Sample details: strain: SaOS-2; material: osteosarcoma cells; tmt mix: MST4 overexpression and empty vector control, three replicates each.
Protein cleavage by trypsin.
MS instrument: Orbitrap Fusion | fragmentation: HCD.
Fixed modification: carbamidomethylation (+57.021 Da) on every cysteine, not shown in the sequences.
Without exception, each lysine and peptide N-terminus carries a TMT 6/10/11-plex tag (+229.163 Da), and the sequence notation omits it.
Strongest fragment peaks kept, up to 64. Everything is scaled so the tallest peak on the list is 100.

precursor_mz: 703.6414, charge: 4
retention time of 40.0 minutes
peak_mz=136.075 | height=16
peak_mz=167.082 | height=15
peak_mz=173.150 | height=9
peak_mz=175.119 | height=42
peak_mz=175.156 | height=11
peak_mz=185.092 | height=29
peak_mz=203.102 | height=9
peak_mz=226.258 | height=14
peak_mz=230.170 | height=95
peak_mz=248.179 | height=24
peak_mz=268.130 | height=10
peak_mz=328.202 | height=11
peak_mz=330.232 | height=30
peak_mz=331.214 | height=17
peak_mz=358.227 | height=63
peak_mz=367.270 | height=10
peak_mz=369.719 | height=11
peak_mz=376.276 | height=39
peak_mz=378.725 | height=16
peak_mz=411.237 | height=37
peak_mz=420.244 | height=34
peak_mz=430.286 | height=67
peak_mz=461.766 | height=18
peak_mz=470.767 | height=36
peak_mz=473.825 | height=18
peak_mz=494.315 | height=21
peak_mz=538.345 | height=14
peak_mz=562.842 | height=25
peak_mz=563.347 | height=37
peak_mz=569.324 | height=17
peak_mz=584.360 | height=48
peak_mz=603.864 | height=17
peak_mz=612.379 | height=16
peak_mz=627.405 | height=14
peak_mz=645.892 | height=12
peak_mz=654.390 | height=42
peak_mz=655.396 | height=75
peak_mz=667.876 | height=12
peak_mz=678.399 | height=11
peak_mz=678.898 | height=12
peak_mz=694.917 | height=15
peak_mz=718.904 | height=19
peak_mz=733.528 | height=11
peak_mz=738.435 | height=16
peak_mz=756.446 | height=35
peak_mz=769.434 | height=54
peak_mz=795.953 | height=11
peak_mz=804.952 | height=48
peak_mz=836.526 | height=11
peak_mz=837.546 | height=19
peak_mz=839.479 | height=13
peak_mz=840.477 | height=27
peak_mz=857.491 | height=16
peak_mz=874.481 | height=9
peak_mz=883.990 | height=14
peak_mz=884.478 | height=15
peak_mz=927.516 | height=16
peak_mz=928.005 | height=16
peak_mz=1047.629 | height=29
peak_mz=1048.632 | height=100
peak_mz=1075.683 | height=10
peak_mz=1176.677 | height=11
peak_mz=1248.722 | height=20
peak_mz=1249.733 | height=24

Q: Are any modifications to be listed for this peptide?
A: No, nothing to report.

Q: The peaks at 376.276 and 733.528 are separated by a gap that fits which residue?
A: The difference is 357.252, which corresponds to lysine (K) with a TMT 6/10/11-plex tag, residue mass 357.258.

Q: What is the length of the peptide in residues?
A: The peptide is 21 residues long.

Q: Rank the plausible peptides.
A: TVPGATTTSSAATETMENVKK, probability 99%

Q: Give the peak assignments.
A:
376.276	y1
733.528	y2
367.270	y2 2+
473.825	y4 2+
1075.683	y5
538.345	y5 2+
603.864	y6 2+
654.390	y7 2+
718.904	y8 2+
769.434	y9 2+
804.952	y10 2+
840.477	y11 2+
883.990	y12 2+
927.516	y13 2+
331.214	b1
430.286	b2
584.360	b4
655.396	b5
756.446	b6
857.491	b7
795.953	y10-H2O 2+
738.435	b6-H2O
839.479	b7-H2O
627.405	a5
230.170	tag ion

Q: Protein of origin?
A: Transcription initiation factor TFIID subunit 4 (TAF4, O00268), residues 575 to 595.

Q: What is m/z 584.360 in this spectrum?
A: At m/z 584.360 the ion is b4, which denotes the first 4 residues (TVPG), charge 1+.

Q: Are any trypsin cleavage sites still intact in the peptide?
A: 1, namely after K20.

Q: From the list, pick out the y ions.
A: y1, y2, y4, y5, y6, y7, y8, y9, y10, y11, y12 and y13.